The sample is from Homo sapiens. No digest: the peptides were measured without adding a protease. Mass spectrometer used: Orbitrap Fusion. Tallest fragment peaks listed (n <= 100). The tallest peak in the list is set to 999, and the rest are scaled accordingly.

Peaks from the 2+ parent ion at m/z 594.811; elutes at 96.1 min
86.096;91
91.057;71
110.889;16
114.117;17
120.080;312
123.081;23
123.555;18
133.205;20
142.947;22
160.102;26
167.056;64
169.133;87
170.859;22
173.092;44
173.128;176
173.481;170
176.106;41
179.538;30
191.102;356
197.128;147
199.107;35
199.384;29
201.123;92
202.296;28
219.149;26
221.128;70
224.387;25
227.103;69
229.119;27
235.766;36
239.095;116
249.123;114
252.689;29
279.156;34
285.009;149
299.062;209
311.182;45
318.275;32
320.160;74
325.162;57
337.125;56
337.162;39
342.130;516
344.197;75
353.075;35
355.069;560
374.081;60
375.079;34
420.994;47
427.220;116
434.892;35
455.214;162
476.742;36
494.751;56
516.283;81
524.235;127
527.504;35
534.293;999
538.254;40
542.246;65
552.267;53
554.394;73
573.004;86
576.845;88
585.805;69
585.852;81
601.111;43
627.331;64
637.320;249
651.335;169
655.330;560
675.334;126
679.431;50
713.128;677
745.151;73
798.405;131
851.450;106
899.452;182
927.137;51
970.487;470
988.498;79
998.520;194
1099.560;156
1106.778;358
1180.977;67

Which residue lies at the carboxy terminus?
A = alanine.

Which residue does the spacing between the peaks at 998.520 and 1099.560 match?
The spacing of 101.040 matches threonine (T), whose residue mass is 101.048.

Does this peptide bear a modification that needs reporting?
Nope.

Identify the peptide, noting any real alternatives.
* SLPEDIPVFTA (near certain, 99%)

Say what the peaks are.
191.102 = y2; 534.293 = y5; 988.498 = y9; 201.123 = b2; 427.220 = b4; 542.246 = b5; 655.330 = b6; 851.450 = b8; 998.520 = b9; 1099.560 = b10; 173.092 = y2-H2O; 320.160 = y3-H2O; 516.283 = y5-H2O; 970.487 = y9-H2O; 524.235 = b5-H2O; 637.320 = b6-H2O; 173.128 = a2; 627.331 = a6; 585.805 = prec-H2O++; 169.133 = internal PV-CO; 197.128 = internal PV; 199.107 = internal PE-CO; 221.128 = internal FT-CO; 227.103 = internal PE; 229.119 = internal DI; 249.123 = internal FT; 342.130 = internal PED; 344.197 = internal PVF; 455.214 = internal LPED; 552.267 = internal PEDIP; 651.335 = internal PEDIPV; 86.096 = imm. L/I; 120.080 = imm. F